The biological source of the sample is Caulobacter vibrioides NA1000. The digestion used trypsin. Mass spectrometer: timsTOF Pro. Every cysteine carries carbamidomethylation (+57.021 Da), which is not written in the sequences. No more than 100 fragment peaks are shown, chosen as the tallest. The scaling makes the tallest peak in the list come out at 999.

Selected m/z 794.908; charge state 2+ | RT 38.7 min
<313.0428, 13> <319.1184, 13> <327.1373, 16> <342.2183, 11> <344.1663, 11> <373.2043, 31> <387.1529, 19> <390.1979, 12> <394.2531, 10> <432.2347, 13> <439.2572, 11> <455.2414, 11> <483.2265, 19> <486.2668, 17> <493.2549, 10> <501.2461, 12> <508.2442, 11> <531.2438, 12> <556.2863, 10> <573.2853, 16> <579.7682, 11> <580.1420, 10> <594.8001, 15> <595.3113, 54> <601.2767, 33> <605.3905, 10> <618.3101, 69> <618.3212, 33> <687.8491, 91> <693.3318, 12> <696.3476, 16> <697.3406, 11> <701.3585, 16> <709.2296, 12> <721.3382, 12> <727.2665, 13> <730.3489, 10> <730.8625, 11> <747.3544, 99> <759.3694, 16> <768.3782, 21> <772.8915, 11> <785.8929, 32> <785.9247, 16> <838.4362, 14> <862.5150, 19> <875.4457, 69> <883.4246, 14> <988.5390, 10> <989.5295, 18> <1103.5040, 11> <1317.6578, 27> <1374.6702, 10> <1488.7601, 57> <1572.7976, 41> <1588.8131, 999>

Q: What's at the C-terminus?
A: The residue is arginine (R).

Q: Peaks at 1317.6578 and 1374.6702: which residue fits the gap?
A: For a gap of 57.0124, the match is glycine (G), with residue mass 57.0215.

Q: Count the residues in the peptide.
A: 13 residues in total.

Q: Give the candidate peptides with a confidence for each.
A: TLGEEALKEWAWR, 99%

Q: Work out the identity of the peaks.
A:
1588.8131: p+
747.3544: y_5+
687.8491: y_11++
875.4457: y_6+
618.3101: y_4+
601.2767: b_6+
785.8929: p-H2O++
1317.6578: y_10+
486.2668: y_7-NH3++
696.3476: b_7-H2O+
573.2853: a_6+
594.8001: y_9++
432.2347: y_3+
344.1663: y_2-NH3+
1374.6702: y_11+
988.5390: y_7+

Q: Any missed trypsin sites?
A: The enzyme failed to cut after K8, giving a count of 1.

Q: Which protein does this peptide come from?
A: Alpha-ketoglutarate permease (CCNA_01071, A0A0H3C6F0), residues 181 to 193.

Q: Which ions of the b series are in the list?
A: b6.